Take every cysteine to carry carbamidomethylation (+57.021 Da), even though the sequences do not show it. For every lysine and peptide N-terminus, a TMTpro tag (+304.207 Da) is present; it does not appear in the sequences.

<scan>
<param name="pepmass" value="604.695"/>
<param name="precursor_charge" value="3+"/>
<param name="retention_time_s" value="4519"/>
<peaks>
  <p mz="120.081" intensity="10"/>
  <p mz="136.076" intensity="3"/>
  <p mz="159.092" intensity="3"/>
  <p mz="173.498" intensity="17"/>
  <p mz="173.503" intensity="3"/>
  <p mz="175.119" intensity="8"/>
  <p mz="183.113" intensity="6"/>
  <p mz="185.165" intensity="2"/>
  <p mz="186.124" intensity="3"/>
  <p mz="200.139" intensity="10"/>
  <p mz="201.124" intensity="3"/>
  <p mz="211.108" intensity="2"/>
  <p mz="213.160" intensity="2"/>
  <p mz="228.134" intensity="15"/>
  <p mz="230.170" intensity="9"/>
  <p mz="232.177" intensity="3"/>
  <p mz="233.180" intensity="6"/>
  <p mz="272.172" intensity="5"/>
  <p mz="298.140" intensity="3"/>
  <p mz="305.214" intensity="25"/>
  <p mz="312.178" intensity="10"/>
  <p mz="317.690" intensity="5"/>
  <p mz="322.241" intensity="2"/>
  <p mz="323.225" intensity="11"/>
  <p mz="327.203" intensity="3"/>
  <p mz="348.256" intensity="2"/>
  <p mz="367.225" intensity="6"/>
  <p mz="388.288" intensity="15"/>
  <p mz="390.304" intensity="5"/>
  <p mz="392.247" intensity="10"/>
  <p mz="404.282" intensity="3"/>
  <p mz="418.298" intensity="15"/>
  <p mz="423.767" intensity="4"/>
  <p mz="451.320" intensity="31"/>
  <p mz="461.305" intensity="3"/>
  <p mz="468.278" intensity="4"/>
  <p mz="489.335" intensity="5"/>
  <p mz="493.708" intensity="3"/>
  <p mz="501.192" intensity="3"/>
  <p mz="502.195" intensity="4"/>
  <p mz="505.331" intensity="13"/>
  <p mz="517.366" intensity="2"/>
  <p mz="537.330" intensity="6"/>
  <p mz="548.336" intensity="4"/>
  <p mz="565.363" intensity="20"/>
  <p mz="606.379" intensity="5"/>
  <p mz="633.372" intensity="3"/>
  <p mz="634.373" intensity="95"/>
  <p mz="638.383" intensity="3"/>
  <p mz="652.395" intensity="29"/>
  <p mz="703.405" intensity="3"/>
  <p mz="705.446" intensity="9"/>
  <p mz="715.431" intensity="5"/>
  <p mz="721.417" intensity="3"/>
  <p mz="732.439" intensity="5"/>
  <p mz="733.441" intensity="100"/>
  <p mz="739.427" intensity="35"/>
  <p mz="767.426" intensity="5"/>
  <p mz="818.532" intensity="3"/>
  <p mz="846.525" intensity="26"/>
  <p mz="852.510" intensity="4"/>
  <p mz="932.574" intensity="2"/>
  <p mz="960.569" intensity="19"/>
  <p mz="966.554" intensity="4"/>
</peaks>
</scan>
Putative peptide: SLEVLNLSSNK (almost certain)
Modifications: only the fixed ones | Explained intensity: 70% | Backbone bonds with an ion: 10 of 10 | Neutral mass: 1811.063 Da
Matched peaks: y1 (451.32), y2 (565.36), y3 (652.40), y4 (739.43), y5 (852.51), y6 (966.55), b1 (392.25), b2 (505.33), b3 (634.37), b4 (733.44), b5 (846.53), b6 (960.57), y2-NH3 (548.34), y4-H2O (721.42), b4-H2O (715.43), a3 (606.38), a4 (705.45), a5 (818.53), a6 (932.57), internal-LS-H2O (183.11), internal-VL-CO (185.17), internal-LN-CO (200.14), internal-LS (201.12), internal-VL (213.16), internal-LN (228.13), internal-VLN (327.20), whole tag (305.21)

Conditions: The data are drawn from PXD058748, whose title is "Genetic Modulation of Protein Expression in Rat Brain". Sampled organism(s): Rattus norvegicus. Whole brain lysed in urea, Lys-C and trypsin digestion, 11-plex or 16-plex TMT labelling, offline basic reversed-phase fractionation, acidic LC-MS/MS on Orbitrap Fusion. Sample details: material: whole brain. Digestion enzyme: trypsin. Fragmentation was carried out by HCD, with Orbitrap Fusion as the instrument.